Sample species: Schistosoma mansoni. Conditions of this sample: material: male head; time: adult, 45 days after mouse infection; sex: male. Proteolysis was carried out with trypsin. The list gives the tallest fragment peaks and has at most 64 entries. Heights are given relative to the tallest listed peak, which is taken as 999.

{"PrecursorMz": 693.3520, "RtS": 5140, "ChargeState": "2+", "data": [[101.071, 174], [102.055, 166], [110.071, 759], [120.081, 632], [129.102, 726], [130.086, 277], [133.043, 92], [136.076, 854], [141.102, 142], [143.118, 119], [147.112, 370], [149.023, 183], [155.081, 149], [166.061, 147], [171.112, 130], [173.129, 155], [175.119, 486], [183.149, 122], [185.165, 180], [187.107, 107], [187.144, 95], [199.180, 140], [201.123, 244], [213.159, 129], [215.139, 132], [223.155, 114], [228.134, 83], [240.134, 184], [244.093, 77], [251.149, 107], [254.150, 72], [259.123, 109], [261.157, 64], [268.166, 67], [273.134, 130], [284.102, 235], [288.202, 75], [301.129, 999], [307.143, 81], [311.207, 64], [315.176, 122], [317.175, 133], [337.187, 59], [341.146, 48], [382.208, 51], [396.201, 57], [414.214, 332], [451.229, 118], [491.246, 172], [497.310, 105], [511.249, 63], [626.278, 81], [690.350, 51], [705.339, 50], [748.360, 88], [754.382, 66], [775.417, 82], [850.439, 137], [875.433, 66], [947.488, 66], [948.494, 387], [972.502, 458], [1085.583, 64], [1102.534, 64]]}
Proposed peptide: YHLPGLNEDSLK
P(correct): 90%
Modified residues: none | Calculated monoisotopic mass: 1384.6987 Da | Bonds covered: 5 of 11 | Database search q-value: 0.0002 | Source protein: Proline--tRNA ligase (A0A3Q0KMZ1) | Position in protein: 14-25 | Measured neutral mass: 1384.689 Da
Peak annotations: 147.112 y1; 705.339 y6; 875.433 y8; 972.502 y9; 1085.583 y10; 301.129 b2; 414.214 b3; 129.102 y1-H2O; 130.086 y1-NH3; 396.201 b3-H2O; 273.134 a2; 268.166 internal LPG; 382.208 internal PGLN; 511.249 internal PGLNE; 626.278 internal PGLNED; 102.055 E immonium; 110.071 H immonium; 136.076 Y immonium